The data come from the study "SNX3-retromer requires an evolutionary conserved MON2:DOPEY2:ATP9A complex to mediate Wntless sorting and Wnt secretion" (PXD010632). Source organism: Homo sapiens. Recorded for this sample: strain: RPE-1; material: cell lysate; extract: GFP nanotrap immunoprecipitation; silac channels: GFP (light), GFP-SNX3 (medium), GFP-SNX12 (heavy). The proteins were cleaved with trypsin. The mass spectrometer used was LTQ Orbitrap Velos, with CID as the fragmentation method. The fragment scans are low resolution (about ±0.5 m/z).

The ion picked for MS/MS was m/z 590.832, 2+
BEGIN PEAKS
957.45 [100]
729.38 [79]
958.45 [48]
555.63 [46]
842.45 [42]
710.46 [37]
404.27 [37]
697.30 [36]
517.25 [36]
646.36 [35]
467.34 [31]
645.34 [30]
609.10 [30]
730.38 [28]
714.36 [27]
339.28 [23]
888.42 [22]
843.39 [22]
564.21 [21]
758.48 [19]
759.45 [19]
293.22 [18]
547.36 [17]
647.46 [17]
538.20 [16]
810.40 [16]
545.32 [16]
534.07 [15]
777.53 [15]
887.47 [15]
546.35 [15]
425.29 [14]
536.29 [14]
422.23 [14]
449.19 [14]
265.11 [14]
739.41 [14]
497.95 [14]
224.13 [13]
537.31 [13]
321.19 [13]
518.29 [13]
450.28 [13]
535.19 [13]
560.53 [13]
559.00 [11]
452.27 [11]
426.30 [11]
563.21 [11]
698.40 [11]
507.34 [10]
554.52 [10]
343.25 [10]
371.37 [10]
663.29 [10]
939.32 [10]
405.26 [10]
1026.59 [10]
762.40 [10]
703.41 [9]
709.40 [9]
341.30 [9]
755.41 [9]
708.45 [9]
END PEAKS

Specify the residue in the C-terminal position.
Residue: lysine (K).

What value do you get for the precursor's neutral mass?
That works out to 1179.649 Da: (m/z − 1.00728) × 2.

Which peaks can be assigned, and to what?
957.45 (y8+); 729.38 (y6+); 958.45 (y8+ M+1); 842.45 (y7+ or b7+); 697.30 (b6-NH3+); 467.34 (y4+); 730.38 (y6+ M+1); 714.36 (b6+); 339.28 (y3+ or b3+); 547.36 (y9++); 224.13 (b2+); 321.19 (b3-H2O+); 452.27 (b4+); 698.40 (b6-NH3+ M+1); 1026.59 (b9+)

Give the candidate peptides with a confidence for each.
SK[+8.0142]DIFDQLAK[+8.0142]
Match probability: 0.99

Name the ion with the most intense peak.
The ion y8+ accounts for m/z 957.45: the last 8 residues (DIFDQLAK), charge 1+.